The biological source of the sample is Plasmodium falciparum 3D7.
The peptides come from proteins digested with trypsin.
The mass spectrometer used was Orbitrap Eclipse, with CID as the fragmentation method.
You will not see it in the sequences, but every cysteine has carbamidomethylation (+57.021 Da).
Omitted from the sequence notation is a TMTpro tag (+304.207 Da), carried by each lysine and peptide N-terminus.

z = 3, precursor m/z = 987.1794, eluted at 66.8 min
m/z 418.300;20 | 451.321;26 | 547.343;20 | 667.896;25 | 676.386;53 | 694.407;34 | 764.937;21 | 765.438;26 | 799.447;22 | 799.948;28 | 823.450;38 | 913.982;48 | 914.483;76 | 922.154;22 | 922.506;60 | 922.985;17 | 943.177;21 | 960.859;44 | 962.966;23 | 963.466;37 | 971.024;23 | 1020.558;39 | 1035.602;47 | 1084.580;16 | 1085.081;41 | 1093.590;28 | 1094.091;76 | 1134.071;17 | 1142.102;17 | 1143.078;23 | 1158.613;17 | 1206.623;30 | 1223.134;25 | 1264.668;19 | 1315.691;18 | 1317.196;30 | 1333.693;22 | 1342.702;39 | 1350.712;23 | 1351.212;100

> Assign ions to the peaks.
* 451.32 = y1
* 694.41 = y3
* 823.45 = y4
* 1035.60 = y6
* 1264.67 = y8
* 418.30 = b1
* 547.34 = b2
* 676.39 = b3
* 667.90 = b6^2
* 764.94 = b8^2
* 962.97 = b11^2
* 1333.69 = y9-H3PO4
* 1093.59 = y14-H3PO4^2
* 1134.07 = y14-NH3^2
* 799.45 = b9-H3PO4^2
* 913.98 = b11-H3PO4^2
* 1084.58 = b14-H3PO4^2
* 765.44 = b8^2 M+1
* 799.95 = b9-H3PO4^2 M+1
* 914.48 = b11-H3PO4^2 M+1
* 963.47 = b11^2 M+1
* 1085.08 = b14-H3PO4^2 M+1

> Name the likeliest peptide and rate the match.
IEEPKEGHS(+79.97)NDIVENEK - near certain